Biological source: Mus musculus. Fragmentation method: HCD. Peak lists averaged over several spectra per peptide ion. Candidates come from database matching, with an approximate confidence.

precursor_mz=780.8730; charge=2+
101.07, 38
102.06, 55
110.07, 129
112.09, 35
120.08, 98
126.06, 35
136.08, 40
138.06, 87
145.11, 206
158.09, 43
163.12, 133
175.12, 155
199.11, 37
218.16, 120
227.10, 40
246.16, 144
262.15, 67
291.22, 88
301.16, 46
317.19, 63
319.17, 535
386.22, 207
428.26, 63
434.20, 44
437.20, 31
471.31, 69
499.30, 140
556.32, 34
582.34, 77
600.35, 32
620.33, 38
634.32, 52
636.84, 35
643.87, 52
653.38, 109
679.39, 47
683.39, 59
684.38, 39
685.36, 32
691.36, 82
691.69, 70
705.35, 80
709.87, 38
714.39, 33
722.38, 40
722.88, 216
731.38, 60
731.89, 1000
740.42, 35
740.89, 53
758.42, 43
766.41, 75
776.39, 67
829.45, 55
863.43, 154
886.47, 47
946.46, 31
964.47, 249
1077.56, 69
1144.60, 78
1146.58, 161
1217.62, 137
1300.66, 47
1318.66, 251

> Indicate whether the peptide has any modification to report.
Yes. The peptide carries the following: an iTRAQ 4-plex tag on the N-terminus and phosphorylation on S3.

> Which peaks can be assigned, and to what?
mz,ion
175.12,y1 +R
262.15,y2 +S
319.17,y3 +G
434.20,y4 +D
634.32,y6 +SI
705.35,y7 +A
776.39,y8 +A
863.43,y9 +S
964.47,y10 +T
1077.56,y11 +L
246.16,b1 +[iTRAQ4plex]-T
317.19,b2 +A
158.09,y1-NH3
301.16,y3-H2O
946.46,y10-H2O
1146.58,y12-H3PO4
1217.62,y13-H3PO4
386.22,b3-H3PO4
499.30,b4-H3PO4
600.35,b5-H3PO4
758.42,b7-H3PO4
829.45,b8-H3PO4
1144.60,b11-H3PO4
218.16,a1
731.89,precursor-H3PO4²⁺
112.09,R-NH3 immonium
145.11,whole tag

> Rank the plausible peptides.
1) [iTRAQ4plex]-TAS[Phospho]LTSAASIDGSR (confidence 0.99)

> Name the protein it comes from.
Protein NDRG2 (Ndrg2, Q9QYG0), residues 330 to 343.

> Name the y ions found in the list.
y1, y2, y3, y4, y6, y7, y8, y9, y10 and y11.